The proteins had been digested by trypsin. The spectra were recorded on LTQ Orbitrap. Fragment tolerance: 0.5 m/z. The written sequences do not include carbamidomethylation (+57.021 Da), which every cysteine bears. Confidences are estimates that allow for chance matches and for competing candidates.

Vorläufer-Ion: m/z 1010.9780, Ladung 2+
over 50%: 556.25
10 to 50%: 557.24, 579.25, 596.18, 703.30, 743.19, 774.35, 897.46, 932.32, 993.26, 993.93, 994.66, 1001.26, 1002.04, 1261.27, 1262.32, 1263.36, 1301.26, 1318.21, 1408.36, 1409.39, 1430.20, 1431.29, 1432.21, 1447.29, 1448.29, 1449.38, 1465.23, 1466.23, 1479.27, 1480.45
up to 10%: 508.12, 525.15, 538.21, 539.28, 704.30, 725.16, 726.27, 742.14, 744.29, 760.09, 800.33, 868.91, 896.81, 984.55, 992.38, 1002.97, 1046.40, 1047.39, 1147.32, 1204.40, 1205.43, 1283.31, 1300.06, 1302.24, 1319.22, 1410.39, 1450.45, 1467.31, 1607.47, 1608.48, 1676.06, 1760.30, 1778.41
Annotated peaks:
556.25	y5
1465.23	b17
703.30	y6
1448.29	b17-17
1002.04	p-18(2+)
1261.27	y13
1466.23	b17 iso1
1447.29	b17-18
1408.36	y14
557.24	y5 iso1
1449.38	b17-17 iso1
1262.32	y13 iso1
1409.39	y14 iso1
1479.27	y15
1301.26	b16-17
1480.45	y15 iso1
743.19	b9-17
774.35	y7
932.32	y9
1318.21	b16
704.30	y6 iso1
1204.40	y12
896.81	y20(2+)
1302.24	b16-17 iso1
1760.30	b20-17
1607.47	y17
742.14	b9-18
1046.40	y10
1205.43	y12 iso1
1319.22	b16 iso1
1608.48	y17 iso1
744.29	b9-17 iso1
525.15	b7-17
760.09	b9
1147.32	y11
1047.39	y10 iso1
Candidates, best first:
1. NNGGAGAAFGGTNGTAFPNTPK (confidence 99%)
Molecular formula: C86H129N27O30
Precursor mass error: +0.8 ppm
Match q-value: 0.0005
Order taken from the database: G3-A5, G6-A7, G14-T15, P18-K22